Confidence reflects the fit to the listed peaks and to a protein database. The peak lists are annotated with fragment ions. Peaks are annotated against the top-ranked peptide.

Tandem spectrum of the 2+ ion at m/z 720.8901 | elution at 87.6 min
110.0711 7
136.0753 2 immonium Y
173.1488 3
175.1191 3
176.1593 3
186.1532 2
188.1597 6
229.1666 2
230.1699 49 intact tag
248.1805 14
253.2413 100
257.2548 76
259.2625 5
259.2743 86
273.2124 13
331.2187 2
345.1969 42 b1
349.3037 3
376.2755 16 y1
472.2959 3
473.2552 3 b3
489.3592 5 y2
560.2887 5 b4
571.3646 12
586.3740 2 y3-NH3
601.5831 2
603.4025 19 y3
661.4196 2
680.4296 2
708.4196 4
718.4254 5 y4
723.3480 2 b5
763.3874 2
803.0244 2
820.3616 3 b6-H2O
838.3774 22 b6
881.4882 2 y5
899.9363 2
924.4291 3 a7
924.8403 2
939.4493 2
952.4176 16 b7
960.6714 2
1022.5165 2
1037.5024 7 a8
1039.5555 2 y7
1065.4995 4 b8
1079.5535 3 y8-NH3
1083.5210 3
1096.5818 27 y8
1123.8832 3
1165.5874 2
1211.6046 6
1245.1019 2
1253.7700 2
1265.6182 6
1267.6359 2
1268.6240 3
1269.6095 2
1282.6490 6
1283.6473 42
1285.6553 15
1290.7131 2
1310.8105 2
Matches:
1. [+229.1629]-N[+0.9840]GASYDNIK[+229.1629], 99%
Modifications: a TMT 6/10/11-plex tag on the N-terminus, deamidation on N1 and a TMT 6/10/11-plex tag on K9; Theoretical neutral mass: 1439.7662 Da; Backbone bonds with an ion: 8 of 8; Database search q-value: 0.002; Neutral mass: 1439.766 Da

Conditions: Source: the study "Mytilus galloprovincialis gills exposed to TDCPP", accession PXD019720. The sample comes from Mytilus galloprovincialis. Mediterranean mussels were exposed for 7 and 28 days to seawater (control), an acetone solvent control, or 10 µg/L of the flame retardant TDCPP, and their gill proteomes were compared. Gill protein pools from the six treatments were labelled with TMT 6-plex, with one pool per treatment in each of three multiplexed experiments. Each experiment was split into eight high-pH reversed-phase fractions. Sample details: run type: fraction series; material: gills; mixed conditions: control, solvent control (acetone) and TDCPP 10 µg/L at 7 and 28 days; extract: high pH reversed-phase peptide fraction; fraction: fraction 3. Proteolysis was carried out with trypsin. Acquisition instrument: LTQ Orbitrap Elite.